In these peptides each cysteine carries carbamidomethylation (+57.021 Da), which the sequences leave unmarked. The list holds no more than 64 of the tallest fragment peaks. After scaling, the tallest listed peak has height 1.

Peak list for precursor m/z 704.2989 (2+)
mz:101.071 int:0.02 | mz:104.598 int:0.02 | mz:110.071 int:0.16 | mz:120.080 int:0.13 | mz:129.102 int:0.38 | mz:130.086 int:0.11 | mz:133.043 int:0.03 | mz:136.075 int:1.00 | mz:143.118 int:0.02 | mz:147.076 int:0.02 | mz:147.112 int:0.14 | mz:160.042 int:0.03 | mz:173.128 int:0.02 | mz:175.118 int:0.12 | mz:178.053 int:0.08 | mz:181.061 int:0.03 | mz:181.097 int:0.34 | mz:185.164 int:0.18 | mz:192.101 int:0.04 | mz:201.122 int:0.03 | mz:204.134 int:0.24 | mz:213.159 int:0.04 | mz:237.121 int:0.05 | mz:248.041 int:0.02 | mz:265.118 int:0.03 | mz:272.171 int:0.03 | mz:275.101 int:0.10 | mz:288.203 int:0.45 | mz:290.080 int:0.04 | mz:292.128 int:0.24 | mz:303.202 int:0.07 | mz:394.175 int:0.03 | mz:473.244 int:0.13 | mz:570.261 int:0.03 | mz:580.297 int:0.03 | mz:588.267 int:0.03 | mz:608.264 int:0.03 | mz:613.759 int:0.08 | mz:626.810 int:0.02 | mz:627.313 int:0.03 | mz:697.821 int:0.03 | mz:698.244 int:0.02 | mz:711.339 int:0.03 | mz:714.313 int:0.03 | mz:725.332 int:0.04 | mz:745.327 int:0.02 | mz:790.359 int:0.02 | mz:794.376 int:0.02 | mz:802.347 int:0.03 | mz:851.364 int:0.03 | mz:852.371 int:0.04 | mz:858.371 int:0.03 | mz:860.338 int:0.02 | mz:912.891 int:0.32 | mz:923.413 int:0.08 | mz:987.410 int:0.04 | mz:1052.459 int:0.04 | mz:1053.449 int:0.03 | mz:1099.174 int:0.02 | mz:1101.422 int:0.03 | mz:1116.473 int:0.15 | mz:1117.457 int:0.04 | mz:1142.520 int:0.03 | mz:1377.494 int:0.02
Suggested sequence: YQEEM[+15.9949]MNYVGK [probable]; YQEEMM[+15.9949]NYVGK [unlikely]
Mods: oxidation on M5 | Chemical formula: C60H90N14O21S2 | Calculated mass: 1406.5846 Da | Matched intensity: 45% | Backbone bonds with an ion: 7 of 10 | From protein: High mobility group protein B4 (HMGB4, Q8WW32) | Organism: Homo sapiens | Measured neutral mass: 1406.583 Da
Identified fragments (first sequence):
imm. Q	101.07
y1-H2O	129.10
y1-NH3	130.09
imm. Y	136.08
y1	147.11
y2	204.13
b2-NH3	275.10
b2	292.13
y3	303.20
y10-H2O++	613.76
y6	711.34
y7	858.37
y8	987.41
y9	1116.47

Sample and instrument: Derived from Homo sapiens. Conditions of this sample: material: ejaculated spermatozoa. Proteolysis was carried out with trypsin. Fragmentation = HCD.